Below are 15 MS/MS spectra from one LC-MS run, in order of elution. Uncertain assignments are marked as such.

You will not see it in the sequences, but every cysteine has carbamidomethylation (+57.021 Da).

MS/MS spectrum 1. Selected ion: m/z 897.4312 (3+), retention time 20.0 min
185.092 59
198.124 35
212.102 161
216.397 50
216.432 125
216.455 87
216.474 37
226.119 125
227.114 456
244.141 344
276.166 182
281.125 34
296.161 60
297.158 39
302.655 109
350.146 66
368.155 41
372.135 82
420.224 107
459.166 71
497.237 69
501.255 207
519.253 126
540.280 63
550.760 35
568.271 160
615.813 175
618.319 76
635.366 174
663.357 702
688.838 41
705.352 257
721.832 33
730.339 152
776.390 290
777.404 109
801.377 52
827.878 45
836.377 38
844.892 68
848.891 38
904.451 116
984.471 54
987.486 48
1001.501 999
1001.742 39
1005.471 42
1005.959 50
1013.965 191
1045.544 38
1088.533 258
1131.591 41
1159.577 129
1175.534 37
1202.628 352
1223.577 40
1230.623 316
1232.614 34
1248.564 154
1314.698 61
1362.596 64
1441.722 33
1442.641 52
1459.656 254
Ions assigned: y2 = 276.17 | y4 = 519.25 | y5 = 618.32 | y6 = 705.35 | y7 = 776.39 | y8 = 904.45 | y9 = 1001.50 | y9^2 = 501.26 | y10 = 1088.53 | y11 = 1248.56 | y12 = 1362.60 | y13 = 1459.66 | y13^2 = 730.34 | y19^2 = 1013.97 | y23^2 = 1223.58 | b2 = 244.14 | b6 = 663.36 | b10 = 1045.54 | b11 = 1159.58 | b12 = 1230.62 | b12^2 = 615.81 | b14 = 1441.72 | b15^2 = 801.38 | b16^2 = 844.89 | y9-NH3 = 984.47 | y13-NH3 = 1442.64 | b2-NH3 = 227.11 | b16-NH3^2 = 836.38 | a6 = 635.37 | a11 = 1131.59 | a12 = 1202.63 | internal-SP = 185.09 | internal-PQ-CO = 198.12 | internal-PN = 212.10 | internal-PQ = 226.12 | internal-PPT = 296.16 | internal-PQA = 297.16 | internal-PNC = 372.14 | internal-PPPQ = 420.22 | internal-PNCS = 459.17 | internal-PPTSN = 497.24 | internal-PPTSNA = 568.27
Leading candidate: SRPPPQPPTSNAPNCSPQASVNETR with an M+1 precursor 0.99
Chemical formula: C110H177N37O40S

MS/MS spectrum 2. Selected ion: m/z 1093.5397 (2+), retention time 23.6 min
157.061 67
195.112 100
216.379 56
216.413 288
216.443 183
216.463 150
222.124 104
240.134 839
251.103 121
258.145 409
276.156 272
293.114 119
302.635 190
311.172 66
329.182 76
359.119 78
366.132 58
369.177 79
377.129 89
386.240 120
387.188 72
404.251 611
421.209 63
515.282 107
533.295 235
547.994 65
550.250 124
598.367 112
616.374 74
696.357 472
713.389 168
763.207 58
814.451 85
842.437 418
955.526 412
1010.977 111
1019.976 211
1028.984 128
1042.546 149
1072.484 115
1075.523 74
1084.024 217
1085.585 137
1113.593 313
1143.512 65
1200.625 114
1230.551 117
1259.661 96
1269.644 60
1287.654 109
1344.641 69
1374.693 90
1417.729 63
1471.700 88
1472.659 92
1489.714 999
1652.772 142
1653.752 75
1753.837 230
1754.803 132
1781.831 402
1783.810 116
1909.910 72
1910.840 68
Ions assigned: y2 = 276.16 | y3 = 404.25 | y4 = 533.30 | y5 = 696.36 | y9 = 1072.48 | y10 = 1143.51 | y11 = 1230.55 | y13 = 1472.66 | b3 = 329.18 | b5 = 598.37 | b6 = 713.39 | b7 = 842.44 | b8 = 955.53 | b9 = 1042.55 | b10 = 1113.59 | b11 = 1200.63 | b12 = 1287.65 | b13 = 1374.69 | b14 = 1489.71 | b15 = 1652.77 | b16 = 1781.83 | b17 = 1909.91 | b18^2 = 1019.98 | y2-H2O = 258.15 | y3-H2O = 386.24 | y4-H2O = 515.28 | b3-H2O = 311.17 | b12-H2O = 1269.64 | b14-H2O = 1471.70 | b18-H2O^2 = 1010.98 | a12 = 1259.66 | precursor-H2O^2 = 1084.02 | internal-YE = 293.11 | internal-SDY = 366.13 | internal-EKE-H2O = 369.18 | internal-SSSD = 377.13 | internal-EKE = 387.19 | internal-YEK = 421.21 | internal-YEKE = 550.25
Leading candidate: ISQLRDEISASSSDYEKEK with an M+1 precursor 0.99
Chemical formula: C91H149N25O37

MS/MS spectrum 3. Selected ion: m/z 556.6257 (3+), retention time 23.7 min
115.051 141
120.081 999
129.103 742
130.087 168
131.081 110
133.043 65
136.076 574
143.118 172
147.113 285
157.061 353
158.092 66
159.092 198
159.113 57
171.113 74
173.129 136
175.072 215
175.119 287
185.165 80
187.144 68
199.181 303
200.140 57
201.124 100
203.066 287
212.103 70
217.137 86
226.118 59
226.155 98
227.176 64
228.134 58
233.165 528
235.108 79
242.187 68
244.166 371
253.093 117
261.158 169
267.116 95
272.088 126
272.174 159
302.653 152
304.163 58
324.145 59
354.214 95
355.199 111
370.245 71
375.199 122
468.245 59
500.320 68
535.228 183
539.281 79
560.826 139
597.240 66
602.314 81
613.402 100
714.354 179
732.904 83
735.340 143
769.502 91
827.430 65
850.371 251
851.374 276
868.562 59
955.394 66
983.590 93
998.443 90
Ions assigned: y1 = 147.11 | y2 = 244.17 | y4 = 500.32 | y5 = 613.40 | y7 = 769.50 | y8 = 868.56 | y9 = 983.59 | y10^2 = 560.83 | y13^2 = 732.90 | b2 = 203.07 | b9 = 955.39 | y1-H2O = 129.10 | y1-NH3 = 130.09 | y2-H2O = 226.16 | y3-H2O = 354.21 | y3-NH3 = 355.20 | b3-H2O = 272.09 | a2 = 175.07 | internal-IKQ = 370.25 | Imm-W = 159.09
Leading candidate: SDSAWHDVGVIKQPK with an M+1 precursor 0.99
Chemical formula: C74H115N21O23

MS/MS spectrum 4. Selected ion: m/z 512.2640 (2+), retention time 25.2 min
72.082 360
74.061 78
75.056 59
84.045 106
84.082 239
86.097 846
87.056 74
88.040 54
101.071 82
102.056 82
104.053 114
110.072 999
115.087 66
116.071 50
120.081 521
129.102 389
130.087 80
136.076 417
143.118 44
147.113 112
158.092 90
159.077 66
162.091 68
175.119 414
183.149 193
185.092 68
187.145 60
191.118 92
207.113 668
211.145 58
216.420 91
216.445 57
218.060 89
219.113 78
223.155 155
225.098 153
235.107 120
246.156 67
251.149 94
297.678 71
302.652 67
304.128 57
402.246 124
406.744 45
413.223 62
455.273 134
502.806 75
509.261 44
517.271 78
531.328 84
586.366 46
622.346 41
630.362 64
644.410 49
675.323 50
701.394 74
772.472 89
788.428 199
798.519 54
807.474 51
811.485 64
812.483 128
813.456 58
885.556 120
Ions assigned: y1 = 175.12 | y3 = 402.25 | y4 = 517.27 | y5 = 630.36 | y6 = 701.39 | y7 = 788.43 | b2 = 235.11 | y1-NH3 = 158.09 | b3-H2O = 304.13 | a2 = 207.11 | Imm-V = 72.08 | Imm-Q-NH3 = 84.05 | Imm-L/I = 86.10 | Imm-D = 88.04 | Imm-Q = 101.07 | Imm-F = 120.08
Leading candidate: SFSALDVQR with an M+1 precursor 0.90
Chemical formula: C44H71N13O15

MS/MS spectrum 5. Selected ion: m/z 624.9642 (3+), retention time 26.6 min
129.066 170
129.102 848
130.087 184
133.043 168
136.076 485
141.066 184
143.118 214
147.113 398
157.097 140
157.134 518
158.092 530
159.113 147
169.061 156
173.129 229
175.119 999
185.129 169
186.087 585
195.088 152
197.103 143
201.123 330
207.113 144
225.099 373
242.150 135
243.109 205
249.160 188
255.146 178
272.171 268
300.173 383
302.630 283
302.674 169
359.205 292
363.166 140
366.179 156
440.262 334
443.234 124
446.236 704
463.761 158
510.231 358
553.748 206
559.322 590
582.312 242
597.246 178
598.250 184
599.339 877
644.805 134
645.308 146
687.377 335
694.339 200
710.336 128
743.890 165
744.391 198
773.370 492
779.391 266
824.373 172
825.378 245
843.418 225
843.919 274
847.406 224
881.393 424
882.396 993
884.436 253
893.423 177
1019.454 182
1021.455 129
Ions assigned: y1 = 175.12 | y2 = 272.17 | y3 = 359.21 | y4 = 446.24 | y5 = 559.32 | y6 = 687.38 | y7 = 847.41 | b3 = 363.17 | y1-NH3 = 158.09 | y2-NH3 = 255.15 | b8-H2O = 893.42 | a2 = 207.11 | Imm-C(cam) = 133.04 | Imm-Y = 136.08
Leading candidate: FSQYLASNNCQLSSPR with an M+1 precursor 0.99
Chemical formula: C79H122N24O27S

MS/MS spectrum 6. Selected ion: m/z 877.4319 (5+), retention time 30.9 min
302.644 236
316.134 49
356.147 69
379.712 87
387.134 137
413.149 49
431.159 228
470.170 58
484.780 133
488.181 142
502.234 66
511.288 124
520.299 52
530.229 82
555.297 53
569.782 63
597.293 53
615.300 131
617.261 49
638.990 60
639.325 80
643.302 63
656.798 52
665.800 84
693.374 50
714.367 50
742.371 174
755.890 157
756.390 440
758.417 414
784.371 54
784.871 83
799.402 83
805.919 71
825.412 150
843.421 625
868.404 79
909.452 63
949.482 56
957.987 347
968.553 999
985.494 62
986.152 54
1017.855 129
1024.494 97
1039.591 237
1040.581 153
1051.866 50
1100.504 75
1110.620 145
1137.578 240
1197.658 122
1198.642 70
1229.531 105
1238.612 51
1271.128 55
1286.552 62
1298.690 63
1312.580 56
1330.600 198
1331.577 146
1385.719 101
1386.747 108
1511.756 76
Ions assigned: y6 = 758.42 | y6^2 = 379.71 | y8 = 968.55 | y8^2 = 484.78 | y9 = 1039.59 | y9^2 = 520.30 | y10 = 1110.62 | y11 = 1197.66 | y13^2 = 693.37 | y17^2 = 909.45 | y18^2 = 957.99 | y18^3 = 638.99 | y24^2 = 1271.13 | y28^3 = 985.49 | y29^3 = 1017.86 | b5 = 643.30 | b6 = 742.37 | b7 = 843.42 | b9 = 1100.50 | b11 = 1330.60 | b11^2 = 665.80 | y9-H2O^2 = 511.29 | b7-H2O = 825.41 | b11-H2O = 1312.58 | b11-H2O^2 = 656.80 | internal-PMS = 316.13 | internal-PEE = 356.15 | internal-PCE = 387.13 | internal-PMSD = 431.16 | internal-TPCE = 488.18 | internal-PMSDV = 530.23 | internal-PMSDVS = 617.26 | y18^3 isotope = 639.33
Leading candidate: IDEREVTPCETPPSTKPEESALPMSDVSTSAAPLPTEQKR with an M+2 precursor 0.90
Chemical formula: C184H302N50O69S2

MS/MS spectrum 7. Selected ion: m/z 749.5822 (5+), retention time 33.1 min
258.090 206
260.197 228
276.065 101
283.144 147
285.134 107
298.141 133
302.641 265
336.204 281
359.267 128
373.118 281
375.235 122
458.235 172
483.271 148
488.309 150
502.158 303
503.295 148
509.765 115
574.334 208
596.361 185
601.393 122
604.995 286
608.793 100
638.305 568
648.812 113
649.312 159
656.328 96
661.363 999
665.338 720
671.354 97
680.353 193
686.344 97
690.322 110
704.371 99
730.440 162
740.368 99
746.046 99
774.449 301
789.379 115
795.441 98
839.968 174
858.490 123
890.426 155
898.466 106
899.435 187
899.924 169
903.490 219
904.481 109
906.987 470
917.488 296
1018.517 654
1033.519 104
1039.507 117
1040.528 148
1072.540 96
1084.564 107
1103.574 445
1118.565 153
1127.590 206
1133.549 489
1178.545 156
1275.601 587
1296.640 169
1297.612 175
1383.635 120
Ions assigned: y3 = 375.24 | y4 = 503.30 | y5 = 574.33 | y6 = 661.36 | y7 = 774.45 | y8 = 903.49 | y9 = 1018.52 | y9^2 = 509.77 | y10 = 1178.55 | y11 = 1275.60 | y11^2 = 638.31 | b3 = 336.20 | b4 = 483.27 | b5 = 596.36 | b8 = 795.44 | b16^2 = 906.99 | b16^3 = 605.00 | b18^3 = 680.35 | b21^2 = 1127.59 | b16-NH3^2 = 898.47 | b21-H2O^2 = 1118.57 | internal-PC = 258.09 | internal-CD = 276.07 | internal-HF = 285.13 | internal-PEA = 298.14 | internal-PCD = 373.12 | internal-PCDE = 502.16
Leading candidate: VVHFIGAAKPWHQQVNPEAGSLTPCDEISAQSLR with an M+1 precursor 0.90
Chemical formula: C165H256N48O50S

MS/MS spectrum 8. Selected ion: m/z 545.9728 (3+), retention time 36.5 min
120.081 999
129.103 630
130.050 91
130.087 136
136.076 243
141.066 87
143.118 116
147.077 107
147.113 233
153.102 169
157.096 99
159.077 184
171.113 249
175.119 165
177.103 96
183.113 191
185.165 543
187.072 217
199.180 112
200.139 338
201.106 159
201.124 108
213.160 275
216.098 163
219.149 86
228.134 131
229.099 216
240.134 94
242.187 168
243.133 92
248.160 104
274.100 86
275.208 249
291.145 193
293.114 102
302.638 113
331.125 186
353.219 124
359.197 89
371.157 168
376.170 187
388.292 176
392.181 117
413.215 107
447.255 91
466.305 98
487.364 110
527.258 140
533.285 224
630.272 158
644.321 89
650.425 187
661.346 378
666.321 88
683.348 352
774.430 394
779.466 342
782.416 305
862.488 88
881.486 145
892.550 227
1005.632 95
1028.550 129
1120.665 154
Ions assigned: y1 = 147.11 | y2 = 275.21 | y3 = 388.29 | y4 = 487.36 | y5 = 650.43 | y6 = 779.47 | y7 = 892.55 | y8 = 1005.63 | y9 = 1120.67 | b2 = 171.11 | b6 = 630.27 | y1-H2O = 129.10 | y1-NH3 = 130.09 | b2-H2O = 153.10 | a2 = 143.12 | internal-SQD = 331.13 | internal-EYV = 392.18 | Imm-Y = 136.08
Leading candidate: LGESQDLIEYVIKK with an M+1 precursor 0.99
Chemical formula: C74H123N17O24

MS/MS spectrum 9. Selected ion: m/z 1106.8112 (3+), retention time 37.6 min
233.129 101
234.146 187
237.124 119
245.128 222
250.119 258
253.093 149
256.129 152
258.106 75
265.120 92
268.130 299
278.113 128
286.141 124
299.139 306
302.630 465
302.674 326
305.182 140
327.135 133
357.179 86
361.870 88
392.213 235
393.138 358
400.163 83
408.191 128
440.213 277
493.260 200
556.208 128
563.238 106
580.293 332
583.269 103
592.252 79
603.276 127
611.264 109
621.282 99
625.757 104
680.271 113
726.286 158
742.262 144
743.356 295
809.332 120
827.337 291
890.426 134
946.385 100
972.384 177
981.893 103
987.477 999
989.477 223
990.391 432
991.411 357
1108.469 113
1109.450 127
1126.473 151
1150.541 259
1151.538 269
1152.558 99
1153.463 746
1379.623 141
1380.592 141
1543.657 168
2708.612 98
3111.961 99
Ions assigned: y2 = 234.15 | y3 = 305.18 | y4 = 392.21 | y5 = 493.26 | y6 = 580.29 | y7 = 743.36 | y8 = 890.43 | y9 = 987.48 | y10 = 1150.54 | y12 = 1380.59 | y13 = 1543.66 | b2 = 327.14 | b4 = 611.26 | b5 = 726.29 | b6 = 827.34 | b7 = 990.39 | b8 = 1153.46 | b9^2 = 625.76 | b6-H2O = 809.33 | b7-H2O = 972.38 | a2 = 299.14 | a4 = 583.27 | internal-TY-CO = 237.12 | internal-PF = 245.13 | internal-HD = 253.09 | internal-TY = 265.12 | internal-PST-H2O = 268.13 | internal-PST = 286.14 | internal-PSTA = 357.18 | internal-FHD = 400.16 | internal-YPF = 408.19 | y10 isotope = 1151.54
Leading candidate: YYFHDTYYPSTATYYN(deam)DYPFYSTSASK with an M+2 precursor 0.65 or YYFHDTYYPSTATYYNDYPFYSTSASK with an M+3 precursor 0.25
Either deamidation, or the instrument picked a heavier isotope.

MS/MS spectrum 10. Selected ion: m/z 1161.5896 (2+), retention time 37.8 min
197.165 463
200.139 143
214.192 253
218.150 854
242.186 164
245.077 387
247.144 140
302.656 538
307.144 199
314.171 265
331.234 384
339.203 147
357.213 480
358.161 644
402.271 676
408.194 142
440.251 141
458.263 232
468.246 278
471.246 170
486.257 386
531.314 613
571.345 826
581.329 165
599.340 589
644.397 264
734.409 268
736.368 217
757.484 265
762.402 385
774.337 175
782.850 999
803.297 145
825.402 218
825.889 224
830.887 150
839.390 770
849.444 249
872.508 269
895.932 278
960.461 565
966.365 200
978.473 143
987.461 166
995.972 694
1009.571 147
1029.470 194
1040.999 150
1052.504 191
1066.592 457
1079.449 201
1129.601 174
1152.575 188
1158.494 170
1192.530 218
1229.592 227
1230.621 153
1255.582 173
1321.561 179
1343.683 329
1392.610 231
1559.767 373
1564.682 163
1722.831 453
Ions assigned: y2 = 218.15 | y3 = 331.23 | y4 = 402.27 | y5 = 531.31 | y6 = 644.40 | y7 = 757.48 | y8 = 872.51 | y9 = 1009.57 | y10 = 1066.59 | y12 = 1343.68 | y14 = 1559.77 | y15 = 1722.83 | b2 = 242.19 | b3 = 357.21 | b4 = 486.26 | b5 = 599.34 | b6 = 762.40 | b8 = 978.47 | b10 = 1255.58 | b13 = 1564.68 | b13^2 = 782.85 | b14^2 = 839.39 | b15^2 = 895.93 | b16^2 = 960.46 | b17^2 = 995.97 | y2-H2O = 200.14 | b3-H2O = 339.20 | b4-H2O = 468.25 | b5-H2O = 581.33 | b13-NH3^2 = 774.34 | b17-NH3^2 = 987.46 | a2 = 214.19 | a4 = 458.26 | a5 = 571.35 | a6 = 734.41 | precursor-NH3^2 = 1152.58 | internal-DE = 245.08 | internal-IEA = 314.17 | internal-IDE = 358.16 | internal-IDEI = 471.25
Leading candidate: KIDEIYSENYGHDLIEAIAK with an M+1 precursor 0.99
Chemical formula: C104H161N25O35

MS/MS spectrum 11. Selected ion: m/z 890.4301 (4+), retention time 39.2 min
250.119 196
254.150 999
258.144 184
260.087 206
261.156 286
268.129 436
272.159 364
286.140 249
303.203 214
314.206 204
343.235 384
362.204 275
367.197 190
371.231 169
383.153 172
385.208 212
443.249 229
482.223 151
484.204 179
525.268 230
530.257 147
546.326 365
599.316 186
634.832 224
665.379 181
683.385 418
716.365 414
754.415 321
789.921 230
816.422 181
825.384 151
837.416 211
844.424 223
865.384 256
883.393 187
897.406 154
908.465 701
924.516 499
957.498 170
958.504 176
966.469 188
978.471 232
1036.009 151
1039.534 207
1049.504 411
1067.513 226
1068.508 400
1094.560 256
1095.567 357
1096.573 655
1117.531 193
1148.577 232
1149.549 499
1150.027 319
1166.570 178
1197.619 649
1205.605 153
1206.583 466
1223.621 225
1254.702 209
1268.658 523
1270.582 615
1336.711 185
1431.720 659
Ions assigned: y3 = 303.20 | y6 = 546.33 | y7 = 683.39 | y8 = 754.42 | y10 = 924.52 | y12 = 1096.57 | y13 = 1197.62 | y13^2 = 599.32 | y14 = 1268.66 | y14^2 = 634.83 | y15 = 1431.72 | y15^2 = 716.37 | y17^2 = 816.42 | y19^2 = 908.47 | b8 = 883.39 | b10 = 1067.51 | y7-H2O = 665.38 | b5-H2O = 484.20 | b8-H2O = 865.38 | b9-H2O = 978.47 | b10-H2O = 1049.50 | b11-H2O = 1148.58 | b12-H2O = 1205.61 | internal-DGS = 260.09 | internal-IDG = 286.14 | internal-PSTV = 385.21 | b10 isotope = 1068.51
Leading candidate: EIDGSPFHIAVGDSMADPSTVYATGDGLAHGSVGVK with an M+1 precursor 0.90
Chemical formula: C154H237N41O54S

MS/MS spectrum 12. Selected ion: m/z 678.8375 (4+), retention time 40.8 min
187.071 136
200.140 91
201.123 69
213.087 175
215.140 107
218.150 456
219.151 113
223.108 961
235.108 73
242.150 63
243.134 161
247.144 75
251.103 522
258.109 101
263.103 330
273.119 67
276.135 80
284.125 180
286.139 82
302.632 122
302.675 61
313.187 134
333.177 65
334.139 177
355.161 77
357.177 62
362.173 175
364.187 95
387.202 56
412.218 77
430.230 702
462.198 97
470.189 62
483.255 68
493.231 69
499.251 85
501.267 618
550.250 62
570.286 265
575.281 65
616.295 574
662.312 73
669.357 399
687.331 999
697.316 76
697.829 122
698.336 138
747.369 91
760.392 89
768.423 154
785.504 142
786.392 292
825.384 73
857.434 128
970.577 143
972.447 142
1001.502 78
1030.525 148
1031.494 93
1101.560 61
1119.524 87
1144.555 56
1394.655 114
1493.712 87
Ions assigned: y2 = 218.15 | y3 = 333.18 | y4 = 430.23 | y5 = 501.27 | y6 = 616.30 | y7 = 687.33 | y8 = 786.39 | y9 = 857.43 | y11 = 1119.52 | b2 = 251.10 | b3 = 364.19 | b4 = 493.23 | b5 = 550.25 | b6 = 697.32 | b7 = 825.38 | b12^2 = 662.31 | b13 = 1394.66 | b13^2 = 697.83 | b14 = 1493.71 | b14^2 = 747.37 | y2-H2O = 200.14 | y2-NH3 = 201.12 | y4-H2O = 412.22 | y5-H2O = 483.26 | a2 = 223.11 | internal-EG = 187.07 | internal-PD = 213.09 | internal-IE-CO = 215.14 | internal-VF-CO = 219.15 | internal-FD-CO = 235.11 | internal-AVA = 242.15 | internal-IE = 243.13 | internal-VF = 247.14 | internal-ADA = 258.11 | internal-FD = 263.10 | internal-FQ = 276.14 | internal-DAP = 284.13 | internal-DAV = 286.14 | internal-PSK = 313.19 | internal-EGF = 334.14 | internal-ADAP = 355.16 | internal-ADAV = 357.18 | internal-VFD = 362.17 | internal-EGFQ = 462.20 | internal-PSKAD = 499.25 | internal-PSKADA = 570.29 | b13^2 isotope = 698.34
Leading candidate: SYIEGFQPSKADAVVFDAVADAPDAK with an M+1 precursor 0.99
Chemical formula: C122H183N29O41

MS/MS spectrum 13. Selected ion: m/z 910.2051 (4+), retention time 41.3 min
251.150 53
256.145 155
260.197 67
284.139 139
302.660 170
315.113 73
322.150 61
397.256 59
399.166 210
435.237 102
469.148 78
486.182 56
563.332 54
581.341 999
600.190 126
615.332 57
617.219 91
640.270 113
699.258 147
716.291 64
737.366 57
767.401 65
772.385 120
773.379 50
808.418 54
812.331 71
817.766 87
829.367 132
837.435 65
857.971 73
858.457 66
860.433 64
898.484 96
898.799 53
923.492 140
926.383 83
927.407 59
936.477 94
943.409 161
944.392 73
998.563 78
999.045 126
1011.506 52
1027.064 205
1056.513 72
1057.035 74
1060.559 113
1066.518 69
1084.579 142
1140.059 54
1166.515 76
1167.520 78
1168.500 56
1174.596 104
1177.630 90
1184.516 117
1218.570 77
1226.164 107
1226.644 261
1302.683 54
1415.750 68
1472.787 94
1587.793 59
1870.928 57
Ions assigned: y2 = 260.20 | y3 = 397.26 | y5 = 581.34 | y7 = 767.40 | y9 = 923.49 | y10 = 1060.56 | y11 = 1174.60 | y12 = 1302.68 | y13 = 1415.75 | y15^2 = 808.42 | y16^2 = 857.97 | y19^2 = 998.56 | y20^2 = 1027.06 | y21^2 = 1084.58 | y22^2 = 1177.63 | y23^2 = 1226.16 | y23^3 = 817.77 | b3 = 315.11 | b5 = 486.18 | b6 = 617.22 | b7 = 716.29 | b8 = 829.37 | b9 = 943.41 | b12 = 1184.52 | y5-H2O = 563.33 | b5-NH3 = 469.15 | b6-NH3 = 600.19 | b7-NH3 = 699.26 | b8-NH3 = 812.33 | b9-NH3 = 926.38 | b12-H2O = 1166.52 | internal-HI = 251.15 | internal-PW-CO = 256.15 | internal-PW = 284.14 | internal-PSH = 322.15 | internal-PWD = 399.17 | internal-PSHI = 435.24 | internal-PGSPWD = 640.27 | b12-H2O isotope = 1167.52
Leading candidate: GPCGNMVINPGSPWDGPALVEALKNHGVADPSHIK with an M+3 precursor 0.99
Chemical formula: C159H248N46O48S2

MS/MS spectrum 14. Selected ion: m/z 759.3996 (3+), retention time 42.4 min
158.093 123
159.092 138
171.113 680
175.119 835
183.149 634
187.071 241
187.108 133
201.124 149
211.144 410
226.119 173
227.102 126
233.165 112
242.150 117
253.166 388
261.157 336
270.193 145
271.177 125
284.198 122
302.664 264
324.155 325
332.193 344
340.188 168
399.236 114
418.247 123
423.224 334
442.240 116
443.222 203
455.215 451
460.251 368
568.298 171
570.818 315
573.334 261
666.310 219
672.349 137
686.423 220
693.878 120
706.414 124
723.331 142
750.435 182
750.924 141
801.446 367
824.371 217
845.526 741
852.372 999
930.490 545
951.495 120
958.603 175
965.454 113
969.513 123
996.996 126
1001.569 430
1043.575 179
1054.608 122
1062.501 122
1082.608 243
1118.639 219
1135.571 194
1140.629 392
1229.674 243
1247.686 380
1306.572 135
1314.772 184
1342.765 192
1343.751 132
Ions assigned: y2 = 261.16 | y3 = 332.19 | y4 = 460.25 | y5 = 573.33 | y6 = 686.42 | y7 = 801.45 | y8 = 930.49 | y9 = 1043.58 | y10 = 1140.63 | y10^2 = 570.82 | b2 = 171.11 | b3 = 284.20 | b7 = 706.41 | b12 = 1135.57 | y4-H2O = 442.24 | y4-NH3 = 443.22 | internal-PPE = 324.16 | internal-EPL = 340.19 | internal-PPEV = 423.22 | internal-PLED = 455.22 | internal-PLEDL = 568.30
Leading candidate: AVLPPEVGGEGEPLEDLIQANK with an M+1 precursor 0.99
Chemical formula: C100H163N25O35

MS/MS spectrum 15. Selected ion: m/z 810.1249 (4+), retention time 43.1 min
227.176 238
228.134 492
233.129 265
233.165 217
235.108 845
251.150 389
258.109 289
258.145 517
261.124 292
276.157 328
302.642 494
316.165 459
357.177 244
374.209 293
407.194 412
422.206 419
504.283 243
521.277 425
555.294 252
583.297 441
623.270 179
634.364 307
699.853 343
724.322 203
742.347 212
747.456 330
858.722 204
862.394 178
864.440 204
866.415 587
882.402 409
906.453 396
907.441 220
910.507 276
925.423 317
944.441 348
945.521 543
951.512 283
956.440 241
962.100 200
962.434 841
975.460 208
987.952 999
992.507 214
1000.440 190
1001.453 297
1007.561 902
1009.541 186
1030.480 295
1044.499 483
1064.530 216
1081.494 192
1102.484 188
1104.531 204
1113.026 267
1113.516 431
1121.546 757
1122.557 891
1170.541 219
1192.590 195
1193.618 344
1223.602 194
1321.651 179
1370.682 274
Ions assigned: y2 = 276.16 | y3 = 407.19 | y5 = 623.27 | y6 = 724.32 | y11^2 = 699.85 | y16^2 = 944.44 | y17^2 = 987.95 | y18^2 = 1044.50 | y19^2 = 1113.03 | y19^3 = 742.35 | y20^2 = 1170.54 | y22^3 = 858.72 | y23^3 = 882.40 | y24^3 = 925.42 | b2 = 235.11 | b27^3 = 1030.48 | y2-H2O = 258.15 | y19-NH3^2 = 1104.53 | b3-H2O = 316.17 | internal-VQE = 357.18
Leading candidate: FSVQEASFDHLSGSESELREYITSEMEK with an M+2 precursor 0.98
Chemical formula: C139H211N35O52S

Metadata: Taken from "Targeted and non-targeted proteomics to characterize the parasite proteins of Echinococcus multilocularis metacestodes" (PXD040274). Sample origin: Echinococcus multilocularis. The study characterises the proteome of in vitro grown Echinococcus multilocularis metacestodes, comparing vesicle tissue, vesicle fluid and conditioned culture medium, plus vesicle fluid from infected mice, and uses targeted proteomics to follow uptake of HA-tagged antigen B subunits. Conditions of this sample: material: metacestode vesicle tissue; method: nanoLC C18, Q Exactive, data-dependent label-free. The proteins were cleaved with trypsin. The fragments were produced by HCD.